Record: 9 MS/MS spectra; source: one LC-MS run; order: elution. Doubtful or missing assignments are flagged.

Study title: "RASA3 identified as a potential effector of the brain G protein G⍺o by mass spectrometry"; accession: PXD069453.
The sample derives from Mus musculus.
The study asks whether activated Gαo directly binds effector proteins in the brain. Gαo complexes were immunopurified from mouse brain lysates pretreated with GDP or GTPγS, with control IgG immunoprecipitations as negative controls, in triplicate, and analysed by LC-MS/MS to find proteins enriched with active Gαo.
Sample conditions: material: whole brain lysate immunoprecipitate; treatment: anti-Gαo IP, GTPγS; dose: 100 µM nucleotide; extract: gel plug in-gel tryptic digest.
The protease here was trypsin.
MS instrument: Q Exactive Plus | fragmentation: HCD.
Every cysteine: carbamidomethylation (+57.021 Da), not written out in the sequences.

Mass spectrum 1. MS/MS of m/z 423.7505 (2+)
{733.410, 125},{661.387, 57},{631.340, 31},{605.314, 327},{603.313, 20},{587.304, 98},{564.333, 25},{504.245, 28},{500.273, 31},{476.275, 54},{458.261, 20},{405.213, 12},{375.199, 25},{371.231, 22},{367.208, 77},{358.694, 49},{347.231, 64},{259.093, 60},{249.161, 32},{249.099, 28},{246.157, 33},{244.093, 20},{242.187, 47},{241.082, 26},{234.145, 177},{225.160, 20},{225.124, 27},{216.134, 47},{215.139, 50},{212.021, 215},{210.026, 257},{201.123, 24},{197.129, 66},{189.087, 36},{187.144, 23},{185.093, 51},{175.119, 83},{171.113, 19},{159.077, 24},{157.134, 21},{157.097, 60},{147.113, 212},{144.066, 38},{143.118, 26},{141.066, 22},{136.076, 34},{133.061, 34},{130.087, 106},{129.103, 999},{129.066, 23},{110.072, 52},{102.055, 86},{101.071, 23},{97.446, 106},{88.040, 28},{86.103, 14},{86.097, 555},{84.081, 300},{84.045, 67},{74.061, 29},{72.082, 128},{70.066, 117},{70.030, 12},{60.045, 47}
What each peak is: y1 +K at 147.113, y2 +S at 234.145, y3 +I at 347.231, y4 +E at 476.275, y5 +E at 605.314, y6 +K at 733.410, y6^2+ at 367.208, b2 +LK at 242.187, b3 +E at 371.231, b4 +E at 500.273, y1-18 at 129.103, y1-17 at 130.087, y2-18 at 216.134, y4-18 at 458.261, y5-18 at 587.304, y6-17^2+ at 358.694, b2-17 at 225.160, immonium S at 60.045, immonium E-18 at 84.045, immonium K-17 at 84.081, immonium L/I at 86.097, immonium E at 102.055
Candidate: LKEEISK (probable)
Cleavages seen: 6 of 6

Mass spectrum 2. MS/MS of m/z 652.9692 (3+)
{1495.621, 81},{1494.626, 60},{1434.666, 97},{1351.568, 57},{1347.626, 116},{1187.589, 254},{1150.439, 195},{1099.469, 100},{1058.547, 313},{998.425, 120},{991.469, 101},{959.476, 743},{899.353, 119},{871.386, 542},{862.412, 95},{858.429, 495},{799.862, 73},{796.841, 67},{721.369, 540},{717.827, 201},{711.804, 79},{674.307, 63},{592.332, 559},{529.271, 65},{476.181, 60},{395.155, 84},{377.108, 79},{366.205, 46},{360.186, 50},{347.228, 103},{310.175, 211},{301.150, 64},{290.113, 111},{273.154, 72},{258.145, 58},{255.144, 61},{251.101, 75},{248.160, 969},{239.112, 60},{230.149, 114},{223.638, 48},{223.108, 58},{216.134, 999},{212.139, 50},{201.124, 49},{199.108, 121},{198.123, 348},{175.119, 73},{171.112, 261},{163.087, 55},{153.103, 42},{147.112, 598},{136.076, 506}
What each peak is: no assignments
Candidate: unidentified

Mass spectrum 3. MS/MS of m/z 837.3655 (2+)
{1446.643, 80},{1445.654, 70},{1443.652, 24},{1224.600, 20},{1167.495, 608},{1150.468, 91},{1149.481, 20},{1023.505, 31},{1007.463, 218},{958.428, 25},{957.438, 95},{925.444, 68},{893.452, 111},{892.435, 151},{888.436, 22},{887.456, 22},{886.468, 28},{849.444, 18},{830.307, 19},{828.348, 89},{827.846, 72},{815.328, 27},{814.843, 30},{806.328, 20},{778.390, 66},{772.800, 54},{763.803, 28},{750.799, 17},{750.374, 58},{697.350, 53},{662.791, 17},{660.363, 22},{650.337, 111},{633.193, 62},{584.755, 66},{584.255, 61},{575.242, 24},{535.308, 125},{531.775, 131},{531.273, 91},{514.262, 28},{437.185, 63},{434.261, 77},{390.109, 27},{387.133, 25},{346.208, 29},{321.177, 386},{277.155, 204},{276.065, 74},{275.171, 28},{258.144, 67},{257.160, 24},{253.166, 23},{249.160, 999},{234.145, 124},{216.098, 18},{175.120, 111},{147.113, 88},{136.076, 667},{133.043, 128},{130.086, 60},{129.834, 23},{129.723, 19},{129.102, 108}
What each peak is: no assignments
Candidate: no reliable match

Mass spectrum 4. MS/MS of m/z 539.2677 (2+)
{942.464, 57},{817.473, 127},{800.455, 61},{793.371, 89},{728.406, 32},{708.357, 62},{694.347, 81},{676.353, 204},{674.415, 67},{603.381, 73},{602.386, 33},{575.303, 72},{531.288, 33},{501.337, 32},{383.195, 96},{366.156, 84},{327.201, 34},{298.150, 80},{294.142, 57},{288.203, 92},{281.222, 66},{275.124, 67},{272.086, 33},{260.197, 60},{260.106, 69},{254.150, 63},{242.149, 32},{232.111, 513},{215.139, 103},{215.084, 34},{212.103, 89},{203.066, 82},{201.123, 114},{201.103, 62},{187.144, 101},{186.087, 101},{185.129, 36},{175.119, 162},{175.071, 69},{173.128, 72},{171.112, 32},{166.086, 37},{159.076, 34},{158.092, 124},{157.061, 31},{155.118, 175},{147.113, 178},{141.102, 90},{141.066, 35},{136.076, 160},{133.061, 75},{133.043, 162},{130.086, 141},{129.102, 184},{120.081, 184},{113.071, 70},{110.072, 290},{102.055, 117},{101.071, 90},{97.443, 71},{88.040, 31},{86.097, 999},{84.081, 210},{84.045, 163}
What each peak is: no assignments
Candidate: unidentified

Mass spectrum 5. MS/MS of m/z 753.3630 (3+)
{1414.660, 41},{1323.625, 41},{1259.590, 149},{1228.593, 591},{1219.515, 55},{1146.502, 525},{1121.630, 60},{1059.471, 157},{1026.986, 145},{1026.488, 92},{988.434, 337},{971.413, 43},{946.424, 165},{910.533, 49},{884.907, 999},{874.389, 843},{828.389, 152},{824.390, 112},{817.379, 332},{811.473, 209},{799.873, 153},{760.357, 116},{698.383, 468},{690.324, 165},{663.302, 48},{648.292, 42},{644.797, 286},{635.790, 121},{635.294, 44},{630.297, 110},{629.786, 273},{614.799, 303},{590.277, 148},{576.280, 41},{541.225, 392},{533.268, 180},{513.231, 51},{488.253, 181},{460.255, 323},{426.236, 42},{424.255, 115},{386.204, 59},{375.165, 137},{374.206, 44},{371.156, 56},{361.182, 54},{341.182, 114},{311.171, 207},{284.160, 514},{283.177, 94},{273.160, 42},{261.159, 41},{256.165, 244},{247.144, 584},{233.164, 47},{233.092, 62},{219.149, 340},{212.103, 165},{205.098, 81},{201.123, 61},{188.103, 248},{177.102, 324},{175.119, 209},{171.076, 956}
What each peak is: no assignments
Candidate: not identified

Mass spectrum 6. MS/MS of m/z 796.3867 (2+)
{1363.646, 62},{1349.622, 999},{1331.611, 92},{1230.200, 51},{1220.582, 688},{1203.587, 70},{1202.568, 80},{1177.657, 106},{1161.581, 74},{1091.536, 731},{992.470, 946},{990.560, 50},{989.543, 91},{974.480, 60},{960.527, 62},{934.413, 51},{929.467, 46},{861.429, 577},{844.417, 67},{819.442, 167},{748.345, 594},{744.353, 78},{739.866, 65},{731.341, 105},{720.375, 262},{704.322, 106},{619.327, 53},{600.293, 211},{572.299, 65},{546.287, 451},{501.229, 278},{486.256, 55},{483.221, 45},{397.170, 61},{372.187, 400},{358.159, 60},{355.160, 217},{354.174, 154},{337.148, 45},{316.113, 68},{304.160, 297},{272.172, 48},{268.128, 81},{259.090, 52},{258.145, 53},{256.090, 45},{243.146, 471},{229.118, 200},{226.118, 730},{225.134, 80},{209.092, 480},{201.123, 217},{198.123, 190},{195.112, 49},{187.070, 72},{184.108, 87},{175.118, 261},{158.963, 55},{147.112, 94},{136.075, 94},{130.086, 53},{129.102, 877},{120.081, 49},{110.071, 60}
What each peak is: y1 +K at 147.112, y5 at 619.327, y6 +T at 720.375, y7 +V at 819.442, y9 +GL at 989.543, y11 +GD at 1161.581, y13 +SD at 1363.646, b2 +ID at 229.118, y1-18 at 129.102, y1-17 at 130.086, y11-18^2+ at 572.299, a2 at 201.123
Candidate: IDSDGDGLVTTEELK (probable)
Cleavages seen: 7 of 14
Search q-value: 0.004
Species: Mus musculus

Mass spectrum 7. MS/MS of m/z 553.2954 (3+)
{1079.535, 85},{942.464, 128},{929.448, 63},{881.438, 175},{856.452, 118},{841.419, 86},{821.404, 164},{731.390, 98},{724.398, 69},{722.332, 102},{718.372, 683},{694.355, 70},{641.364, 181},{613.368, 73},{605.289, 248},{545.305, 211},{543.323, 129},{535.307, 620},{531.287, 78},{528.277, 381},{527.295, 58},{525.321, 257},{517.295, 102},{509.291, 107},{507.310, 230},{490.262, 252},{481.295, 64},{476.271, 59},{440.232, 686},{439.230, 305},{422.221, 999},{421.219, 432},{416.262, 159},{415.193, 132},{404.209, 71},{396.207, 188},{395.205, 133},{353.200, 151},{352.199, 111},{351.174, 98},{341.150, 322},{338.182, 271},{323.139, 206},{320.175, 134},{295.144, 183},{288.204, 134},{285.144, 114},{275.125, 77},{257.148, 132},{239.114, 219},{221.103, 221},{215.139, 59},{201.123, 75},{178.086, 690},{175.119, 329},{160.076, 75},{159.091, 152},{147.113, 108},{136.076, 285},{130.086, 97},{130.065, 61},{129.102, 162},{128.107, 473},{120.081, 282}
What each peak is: no assignments
Candidate: unassigned

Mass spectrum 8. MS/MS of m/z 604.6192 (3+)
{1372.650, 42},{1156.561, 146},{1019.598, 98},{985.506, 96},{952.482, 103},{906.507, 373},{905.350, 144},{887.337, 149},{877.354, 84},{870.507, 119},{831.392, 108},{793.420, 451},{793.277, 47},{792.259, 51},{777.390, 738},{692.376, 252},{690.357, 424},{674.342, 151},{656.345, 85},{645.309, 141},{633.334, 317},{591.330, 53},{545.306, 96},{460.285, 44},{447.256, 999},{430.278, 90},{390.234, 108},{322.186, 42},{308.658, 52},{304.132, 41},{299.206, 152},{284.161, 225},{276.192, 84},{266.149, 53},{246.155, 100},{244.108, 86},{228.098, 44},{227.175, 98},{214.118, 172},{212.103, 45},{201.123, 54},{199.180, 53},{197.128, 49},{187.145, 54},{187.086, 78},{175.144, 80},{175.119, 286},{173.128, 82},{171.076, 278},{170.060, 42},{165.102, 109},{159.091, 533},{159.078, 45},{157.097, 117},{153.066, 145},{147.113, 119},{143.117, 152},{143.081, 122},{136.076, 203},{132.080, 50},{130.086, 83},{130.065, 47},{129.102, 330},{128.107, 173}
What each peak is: no assignments
Candidate: no confident match

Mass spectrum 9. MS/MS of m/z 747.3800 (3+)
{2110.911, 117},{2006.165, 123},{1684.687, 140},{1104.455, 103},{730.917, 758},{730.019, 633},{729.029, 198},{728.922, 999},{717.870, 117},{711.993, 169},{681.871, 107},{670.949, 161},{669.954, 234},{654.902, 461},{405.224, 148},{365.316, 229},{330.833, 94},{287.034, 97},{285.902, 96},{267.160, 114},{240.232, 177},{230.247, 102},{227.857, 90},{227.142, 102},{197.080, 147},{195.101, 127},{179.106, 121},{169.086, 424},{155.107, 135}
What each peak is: no assignments
Candidate: no confident match